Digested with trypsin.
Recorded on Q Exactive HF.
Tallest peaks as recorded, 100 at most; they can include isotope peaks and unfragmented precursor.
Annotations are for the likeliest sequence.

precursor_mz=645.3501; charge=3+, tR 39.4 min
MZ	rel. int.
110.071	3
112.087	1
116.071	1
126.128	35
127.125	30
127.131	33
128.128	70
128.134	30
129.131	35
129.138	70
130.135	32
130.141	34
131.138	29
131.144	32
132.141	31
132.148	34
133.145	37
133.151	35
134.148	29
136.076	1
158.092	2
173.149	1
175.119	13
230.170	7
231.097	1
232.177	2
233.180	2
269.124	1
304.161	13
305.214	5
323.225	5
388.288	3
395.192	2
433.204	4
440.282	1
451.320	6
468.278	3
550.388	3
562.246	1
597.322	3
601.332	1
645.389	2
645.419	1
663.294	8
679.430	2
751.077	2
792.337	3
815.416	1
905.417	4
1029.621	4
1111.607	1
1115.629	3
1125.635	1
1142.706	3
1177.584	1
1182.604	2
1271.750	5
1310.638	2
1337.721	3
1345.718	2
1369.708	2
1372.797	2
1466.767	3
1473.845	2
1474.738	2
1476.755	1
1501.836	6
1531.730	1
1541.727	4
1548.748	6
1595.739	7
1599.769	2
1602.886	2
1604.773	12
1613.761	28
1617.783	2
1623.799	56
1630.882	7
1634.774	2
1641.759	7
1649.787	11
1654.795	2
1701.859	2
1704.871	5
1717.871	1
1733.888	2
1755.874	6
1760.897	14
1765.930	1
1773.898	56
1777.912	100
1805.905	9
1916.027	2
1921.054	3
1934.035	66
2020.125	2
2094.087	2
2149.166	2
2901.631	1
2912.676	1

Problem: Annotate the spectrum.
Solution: 175.12 y1, 304.16 y2, 433.20 y3, 562.25 y4, 663.29 y5, 792.34 y6, 905.42 y7, 1337.72 y8, 1466.77 y9, 468.28 b1, 597.32 b2, 1029.62 b3, 1142.71 b4, 1271.75 b5, 1372.80 b6, 1501.84 b7, 1630.88 b8, 158.09 y1-NH3, 440.28 a1, 1473.85 a7, 1602.89 a8, 1934.04 p, 112.09 Imm-R-NH3, 136.08 Imm-Y, 305.21 tag ion, 126.13 reporter ion, 127.13 reporter ion, 127.13 reporter ion, 128.13 reporter ion, 128.13 reporter ion, 129.13 reporter ion, 129.14 reporter ion, 130.14 reporter ion, 130.14 reporter ion, 131.14 reporter ion, 131.14 reporter ion, 132.14 reporter ion, 132.15 reporter ion, 133.15 reporter ion, 133.15 reporter ion, 134.15 reporter ion

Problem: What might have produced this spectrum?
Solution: [+304.2071]-YEK[+304.2071]LETEEER 99%

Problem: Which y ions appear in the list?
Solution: y1, y2, y3, y4, y5, y6, y7, y8 and y9.

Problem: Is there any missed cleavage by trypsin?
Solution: Missed cleavage count: 1; located after K3.

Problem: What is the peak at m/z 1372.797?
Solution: At m/z 1372.797 the ion is b6, which denotes the first 6 residues (YEKLET), charge 1+.